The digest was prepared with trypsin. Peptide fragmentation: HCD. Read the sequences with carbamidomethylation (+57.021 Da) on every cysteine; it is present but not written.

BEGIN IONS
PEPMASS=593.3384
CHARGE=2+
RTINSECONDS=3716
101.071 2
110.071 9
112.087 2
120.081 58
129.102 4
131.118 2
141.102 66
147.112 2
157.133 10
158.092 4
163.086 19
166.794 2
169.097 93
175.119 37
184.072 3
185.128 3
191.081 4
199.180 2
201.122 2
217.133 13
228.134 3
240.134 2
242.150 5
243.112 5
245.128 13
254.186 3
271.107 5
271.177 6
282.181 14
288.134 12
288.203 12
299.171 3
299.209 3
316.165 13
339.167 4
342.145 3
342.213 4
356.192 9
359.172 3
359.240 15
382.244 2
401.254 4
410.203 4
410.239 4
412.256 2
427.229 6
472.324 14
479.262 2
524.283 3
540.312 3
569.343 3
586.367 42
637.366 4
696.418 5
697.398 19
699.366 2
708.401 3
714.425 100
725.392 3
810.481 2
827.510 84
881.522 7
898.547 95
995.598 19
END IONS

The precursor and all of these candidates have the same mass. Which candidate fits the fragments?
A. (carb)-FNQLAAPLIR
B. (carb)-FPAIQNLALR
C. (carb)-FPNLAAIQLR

Best fit: B

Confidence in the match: very high
Peak labels: 101.071 = imm(Q), 112.087 = imm(R-NH3), 120.081 = imm(F), 141.102 = int(PA-CO), 157.133 = int(AI-CO), 158.092 = y1-NH3, 163.086 = a1, 169.097 = int(PA), 175.119 = y1, 185.128 = int(AI), 191.081 = b1, 228.134 = int(NL), 242.150 = int(IQ), 271.177 = y2-NH3, 282.181 = int(PAI), 288.134 = b2, 288.203 = y2, 299.171 = int(NLA), 342.213 = y3-NH3, 356.192 = int(IQN), 359.172 = b3, 359.240 = y3, 410.239 = int(PAIQ), 412.256 = int(NLAL), 427.229 = int(AIQN), 472.324 = y4, 524.283 = int(PAIQN), 569.343 = y5-NH3, 586.367 = y5, 637.366 = int(PAIQNL), 697.398 = y6-NH3, 714.425 = y6, 810.481 = y7-NH3, 827.510 = y7, 881.522 = y8-NH3, 898.547 = y8, 995.598 = y9